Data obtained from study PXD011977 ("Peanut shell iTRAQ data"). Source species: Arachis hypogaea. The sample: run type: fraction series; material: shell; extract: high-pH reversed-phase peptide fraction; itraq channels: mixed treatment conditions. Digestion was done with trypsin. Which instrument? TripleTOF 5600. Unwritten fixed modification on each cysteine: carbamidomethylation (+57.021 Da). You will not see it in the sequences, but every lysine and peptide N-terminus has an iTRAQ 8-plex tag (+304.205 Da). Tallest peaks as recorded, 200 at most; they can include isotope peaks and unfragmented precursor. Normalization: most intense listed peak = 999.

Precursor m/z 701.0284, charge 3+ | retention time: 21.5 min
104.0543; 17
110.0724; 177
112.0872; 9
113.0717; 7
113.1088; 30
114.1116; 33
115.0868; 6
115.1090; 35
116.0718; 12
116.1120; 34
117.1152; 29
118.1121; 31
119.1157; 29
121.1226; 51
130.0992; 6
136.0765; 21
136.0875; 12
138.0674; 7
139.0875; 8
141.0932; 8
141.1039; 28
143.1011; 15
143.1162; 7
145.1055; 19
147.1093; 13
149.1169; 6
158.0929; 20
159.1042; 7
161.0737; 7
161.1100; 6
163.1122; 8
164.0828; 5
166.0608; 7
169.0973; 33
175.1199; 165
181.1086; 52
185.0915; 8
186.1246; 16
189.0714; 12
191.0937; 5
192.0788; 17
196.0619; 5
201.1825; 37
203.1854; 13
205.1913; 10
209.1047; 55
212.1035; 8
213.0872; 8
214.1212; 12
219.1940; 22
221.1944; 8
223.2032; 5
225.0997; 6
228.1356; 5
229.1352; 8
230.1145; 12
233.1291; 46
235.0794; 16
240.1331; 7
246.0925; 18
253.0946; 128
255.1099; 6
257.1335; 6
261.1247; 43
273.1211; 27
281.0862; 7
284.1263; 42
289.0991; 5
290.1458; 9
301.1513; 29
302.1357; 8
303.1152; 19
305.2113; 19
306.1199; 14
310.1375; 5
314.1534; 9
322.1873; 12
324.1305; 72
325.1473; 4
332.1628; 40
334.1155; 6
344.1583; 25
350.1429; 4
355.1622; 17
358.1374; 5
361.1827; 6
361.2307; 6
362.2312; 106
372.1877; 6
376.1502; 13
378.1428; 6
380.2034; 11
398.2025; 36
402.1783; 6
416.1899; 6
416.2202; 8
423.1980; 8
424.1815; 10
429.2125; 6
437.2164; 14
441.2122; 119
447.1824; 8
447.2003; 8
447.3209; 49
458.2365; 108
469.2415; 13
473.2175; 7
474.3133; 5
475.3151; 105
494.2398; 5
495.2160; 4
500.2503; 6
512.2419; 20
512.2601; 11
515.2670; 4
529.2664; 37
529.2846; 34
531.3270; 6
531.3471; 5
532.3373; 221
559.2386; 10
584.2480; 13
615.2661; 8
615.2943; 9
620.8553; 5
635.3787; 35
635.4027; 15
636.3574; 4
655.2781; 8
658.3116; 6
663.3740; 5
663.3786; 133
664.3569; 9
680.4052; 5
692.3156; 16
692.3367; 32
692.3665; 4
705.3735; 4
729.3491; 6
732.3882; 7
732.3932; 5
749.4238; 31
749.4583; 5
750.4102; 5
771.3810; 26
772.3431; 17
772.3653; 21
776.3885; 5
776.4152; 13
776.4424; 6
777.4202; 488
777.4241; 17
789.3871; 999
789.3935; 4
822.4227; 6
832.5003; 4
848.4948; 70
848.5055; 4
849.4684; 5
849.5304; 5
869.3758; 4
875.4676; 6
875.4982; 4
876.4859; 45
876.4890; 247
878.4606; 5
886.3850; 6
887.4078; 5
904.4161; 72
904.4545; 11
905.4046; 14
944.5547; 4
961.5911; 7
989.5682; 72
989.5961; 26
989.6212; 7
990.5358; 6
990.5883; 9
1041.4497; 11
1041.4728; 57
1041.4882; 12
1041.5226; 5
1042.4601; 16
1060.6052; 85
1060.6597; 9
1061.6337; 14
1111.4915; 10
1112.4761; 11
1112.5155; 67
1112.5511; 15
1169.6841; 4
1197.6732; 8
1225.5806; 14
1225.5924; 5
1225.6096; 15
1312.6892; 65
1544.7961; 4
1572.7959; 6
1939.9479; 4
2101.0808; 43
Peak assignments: [(175.12, "y1 +R"), (290.15, "y2 +D"), (361.18, "y3 +A"), (458.24, "y4 +P"), (529.27, "y5 +A"), (692.34, "y6 +Y"), (789.39, "y7 +P"), (904.42, "y8 +D"), (1041.47, "y9 +H"), (1112.52, "y10 +A"), (1225.61, "y11 +I"), (362.23, "b1 +G"), (475.32, "b2 +L"), (532.34, "b3 +G"), (663.38, "b4 +M"), (777.42, "b5 +N"), (876.49, "b6 +V"), (989.57, "b7 +I"), (1060.61, "b8 +A"), (1197.67, "b9 +H"), (1312.69, "b10 +D"), (705.37, "b11^2 +P"), (1572.80, "b12 +Y"), (822.42, "b13^2 +A"), (158.09, "y1-NH3"), (273.12, "y2-NH3"), (344.16, "y3-NH3"), (441.21, "y4-NH3"), (512.24, "y5-NH3"), (771.38, "y7-H2O"), (772.37, "y7-NH3"), (447.32, "a2"), (749.42, "a5"), (848.49, "a6"), (2101.08, "p"), (169.10, "internal AP"), (181.11, "internal AH-CO"), (185.09, "internal DP-CO"), (209.10, "internal AH"), (213.09, "internal DP"), (225.10, "internal HD-CO"), (233.13, "internal PY-CO"), (240.13, "internal APA"), (246.09, "internal MN"), (253.09, "internal HD"), (261.12, "internal PY"), (322.19, "internal IAH"), (324.13, "internal AHD"), (350.14, "internal HDP"), (355.16, "internal APAD"), (376.15, "internal DPY"), (402.18, "internal GMNV"), (429.21, "internal PYAP"), (437.22, "internal IAHD"), (500.25, "internal PYAPA"), (104.05, "imm M"), (110.07, "imm H"), (112.09, "imm R-NH3"), (136.08, "imm Y"), (305.21, "intact tag"), (113.11, "reporter ion"), (114.11, "reporter ion"), (115.11, "reporter ion"), (116.11, "reporter ion"), (117.12, "reporter ion"), (118.11, "reporter ion"), (119.12, "reporter ion"), (121.12, "reporter ion")]
Candidate peptides: {"GLGMNVIAHDPYAPADR": "near certain"}
Modified residues: only the fixed ones
Molecular formula: C85[13C]7H145N26[15N]O27S
Calculated monoisotopic mass: 2100.0729 Da
Intensity explained: 69%
Precursor neutral mass: 2100.063 Da
Order taken from the database: none